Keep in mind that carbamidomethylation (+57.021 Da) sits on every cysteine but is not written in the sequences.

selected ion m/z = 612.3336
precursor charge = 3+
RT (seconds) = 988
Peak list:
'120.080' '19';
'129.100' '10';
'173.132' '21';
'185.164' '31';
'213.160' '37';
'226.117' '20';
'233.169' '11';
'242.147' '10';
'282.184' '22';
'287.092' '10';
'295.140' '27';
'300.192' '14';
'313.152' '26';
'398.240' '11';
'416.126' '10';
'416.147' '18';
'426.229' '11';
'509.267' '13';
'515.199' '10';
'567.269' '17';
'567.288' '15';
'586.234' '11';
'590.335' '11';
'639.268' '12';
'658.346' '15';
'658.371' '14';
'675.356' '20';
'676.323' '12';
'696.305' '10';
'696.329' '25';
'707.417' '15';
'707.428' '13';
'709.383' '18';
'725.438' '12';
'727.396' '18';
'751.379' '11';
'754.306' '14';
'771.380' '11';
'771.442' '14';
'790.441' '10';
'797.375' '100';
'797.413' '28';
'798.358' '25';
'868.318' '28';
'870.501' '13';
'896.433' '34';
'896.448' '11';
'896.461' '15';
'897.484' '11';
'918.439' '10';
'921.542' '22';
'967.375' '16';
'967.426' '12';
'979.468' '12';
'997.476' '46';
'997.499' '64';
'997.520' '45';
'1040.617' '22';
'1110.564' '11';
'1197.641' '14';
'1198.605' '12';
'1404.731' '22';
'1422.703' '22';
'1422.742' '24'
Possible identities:
  VISLPQSITVTEDSFAK [99%]
Chemical formula: C82H135N19O28; Theoretical neutral mass: 1833.9724 Da; Precursor error: +3.6 ppm; Explained intensity: 39%; Order taken from the database: V1-I2, P5-S7, D13-K17
What each peak is: 120.080: Imm-F | 129.100: y1-H2O | 185.164: a2 | 213.160: b2 | 282.184: b3-H2O | 295.140: internal PQS-H2O | 300.192: b3 | 313.152: internal PQS | 567.269: y5 | 696.329: y6 | 707.417: b7-H2O | 797.375: y7 | 896.433: y8 | 921.542: b9-H2O | 979.468: y9-H2O | 997.476: y9 | 1110.564: y10 | 1422.703: y13

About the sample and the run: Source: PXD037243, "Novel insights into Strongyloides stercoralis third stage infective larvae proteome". Sample species: Strongyloides stercoralis. The study characterises the proteome of Strongyloides stercoralis infective third-stage larvae (iL3) cultured from the stool of an infected person. Identified proteins were annotated by GO and InterPro terms and screened for low homology and predicted B-cell epitopes to propose serodiagnostic candidates. There is no comparison between conditions. Recorded for this sample: material: infective third-stage larvae (iL3); time: 3 days agar plate culture; extract: RapiGest SF in TEAB lysate, tryptic digest. Digestion enzyme: trypsin. Acquired on TripleTOF 5600.